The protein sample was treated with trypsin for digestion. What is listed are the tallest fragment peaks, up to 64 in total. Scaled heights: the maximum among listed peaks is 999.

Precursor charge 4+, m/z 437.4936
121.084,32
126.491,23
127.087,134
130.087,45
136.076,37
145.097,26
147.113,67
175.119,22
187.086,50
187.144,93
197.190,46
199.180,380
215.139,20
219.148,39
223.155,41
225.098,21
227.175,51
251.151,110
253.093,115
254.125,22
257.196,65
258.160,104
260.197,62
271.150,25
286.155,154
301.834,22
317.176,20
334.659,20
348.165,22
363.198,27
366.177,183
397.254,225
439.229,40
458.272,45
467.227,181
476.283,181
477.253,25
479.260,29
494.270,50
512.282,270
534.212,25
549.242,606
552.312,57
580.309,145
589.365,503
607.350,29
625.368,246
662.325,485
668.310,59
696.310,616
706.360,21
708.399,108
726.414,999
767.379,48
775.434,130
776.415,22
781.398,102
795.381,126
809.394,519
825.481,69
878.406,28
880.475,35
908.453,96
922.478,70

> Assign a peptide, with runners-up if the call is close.
IINRYDFVTLDHLK
How sure: very high

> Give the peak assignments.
[(130.087, "y(1)-NH3"), (136.076, "Imm-Y"), (147.113, "y(1)"), (199.180, "a(2)"), (227.175, "b(2)"), (260.197, "y(2)"), (363.198, "y(9)(3+)"), (366.177, "int(LDH)"), (397.254, "y(3)"), (467.227, "int(TLDH)"), (479.260, "int(LDHL)"), (494.270, "y(4)-H2O"), (512.282, "y(4)"), (549.242, "int(NRYD)"), (607.350, "y(5)-H2O"), (625.368, "y(5)"), (708.399, "y(6)-H2O"), (726.414, "y(6)"), (825.481, "y(7)"), (922.478, "b(7)")]

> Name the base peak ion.
At m/z 726.414 the ion is y(6), which denotes the last 6 residues (TLDHLK), charge 1+.